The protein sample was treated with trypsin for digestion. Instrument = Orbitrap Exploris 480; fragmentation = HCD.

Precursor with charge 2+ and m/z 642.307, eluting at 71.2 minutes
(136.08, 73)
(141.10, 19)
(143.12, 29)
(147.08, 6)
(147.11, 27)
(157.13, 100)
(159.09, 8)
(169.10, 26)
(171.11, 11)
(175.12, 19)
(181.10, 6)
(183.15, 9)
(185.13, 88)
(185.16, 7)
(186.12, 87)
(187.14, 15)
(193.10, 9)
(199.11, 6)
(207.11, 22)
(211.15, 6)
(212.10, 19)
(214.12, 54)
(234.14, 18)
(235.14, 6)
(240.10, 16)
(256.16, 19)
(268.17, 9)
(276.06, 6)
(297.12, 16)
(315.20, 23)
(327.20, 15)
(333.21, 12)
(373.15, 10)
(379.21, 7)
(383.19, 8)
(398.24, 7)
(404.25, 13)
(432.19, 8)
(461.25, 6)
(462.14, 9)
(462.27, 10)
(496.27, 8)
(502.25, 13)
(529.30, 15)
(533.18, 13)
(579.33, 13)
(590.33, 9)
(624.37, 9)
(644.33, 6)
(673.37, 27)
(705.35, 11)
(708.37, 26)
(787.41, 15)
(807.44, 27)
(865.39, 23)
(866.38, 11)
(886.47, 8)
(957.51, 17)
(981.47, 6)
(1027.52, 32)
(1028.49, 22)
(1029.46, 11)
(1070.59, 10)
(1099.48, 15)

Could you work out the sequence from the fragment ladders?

The precursor m/z of 642.307 at charge 2+ translates to a neutral mass of 1282.599 Da.

y-ion ladder, read starting at the C-terminus, from H2O plus a proton (19.018):
y1 147.11: +128.09 = K
y2 234.14: +87.03 = S
y3 333.21: +99.07 = V
y4 404.25: +71.04 = A
y5 590.33: +186.08 = W
y6 705.35: +115.02 = D
y7 865.39: +160.04 = C(+57.02)
y9 1099.48: +234.09 = a mass that would fit A + Y, or F + S
The gap from the last y ion to the whole peptide (MH+) is 184.13, which corresponds to a mass that would fit A + L/I

Reading from the N-terminal end, the b series starts at a proton (1.007):
b2 185.13: +184.12 = a mass that would fit A + L/I
b3 256.16: +71.03 = A

From b 256.16, y 865.39 and the neutral mass: 163.06 = Y

The steps fix <gap 184.12>AYC(cam)DWAVSK, where a mass stands for residues that they leave open.

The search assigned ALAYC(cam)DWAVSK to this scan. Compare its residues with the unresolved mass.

184.12 = AL (calculated 184.121)
Calculated mass 1282.602 Da; observed 1282.599 Da.

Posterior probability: 99%
Fragment ions:
- 136.08: Imm-Y
- 147.11: y1
- 157.13: a2
- 159.09: Imm-W
- 185.13: b2
- 234.14: y2
- 256.16: b3
- 315.20: y3-H2O
- 333.21: y3
- 373.15: int DWA
- 404.25: y4
- 462.14: int C(cam)DW
- 533.18: int C(cam)DWA
- 590.33: y5
- 705.35: y6
- 865.39: y7
- 1099.48: y9